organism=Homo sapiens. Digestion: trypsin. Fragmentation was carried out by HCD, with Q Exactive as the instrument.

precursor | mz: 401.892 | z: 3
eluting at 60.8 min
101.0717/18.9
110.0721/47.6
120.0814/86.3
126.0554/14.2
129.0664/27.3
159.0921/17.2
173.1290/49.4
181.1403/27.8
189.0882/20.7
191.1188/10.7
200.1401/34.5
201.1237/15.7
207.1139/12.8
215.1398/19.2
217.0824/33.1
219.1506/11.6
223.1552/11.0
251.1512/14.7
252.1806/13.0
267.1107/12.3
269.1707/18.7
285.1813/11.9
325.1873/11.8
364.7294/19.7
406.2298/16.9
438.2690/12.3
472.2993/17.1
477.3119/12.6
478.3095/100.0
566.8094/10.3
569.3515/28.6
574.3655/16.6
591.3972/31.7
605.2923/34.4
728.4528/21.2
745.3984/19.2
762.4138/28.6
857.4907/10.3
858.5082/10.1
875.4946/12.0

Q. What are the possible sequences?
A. AGAFEHLPSLR[Label:13C(6)]
Estimated confidence: secure, 99%
Other contenders: none close

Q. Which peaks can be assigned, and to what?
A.
m/z 181.1403: y1 +R[Label:13C(6)]
m/z 478.3095: y4 +PSL
m/z 591.3972: y5 +L
m/z 728.4528: y6 +H
m/z 364.7294: y6²⁺
m/z 857.4907: y7 +E
m/z 566.8094: y10²⁺ +GAF
m/z 129.0664: b2 +AG
m/z 574.3655: y5-NH3
m/z 101.0717: a2
m/z 173.1290: SL-CO internal
m/z 201.1237: SL internal
m/z 223.1552: HL-CO internal
m/z 251.1512: HL internal
m/z 267.1107: EH internal
m/z 110.0721: imm H
m/z 120.0814: imm F

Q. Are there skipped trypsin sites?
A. None were missed.

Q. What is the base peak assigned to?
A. m/z 478.3095 represents y4, namely the last 4 residues (PSLR), charge 1+.

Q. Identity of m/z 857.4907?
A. Ion: y7. m/z: 857.4907. Corresponds to the last 7 residues (EHLPSLR), charge 1+.

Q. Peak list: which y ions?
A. y1, y4, y5, y6, y7 and y10.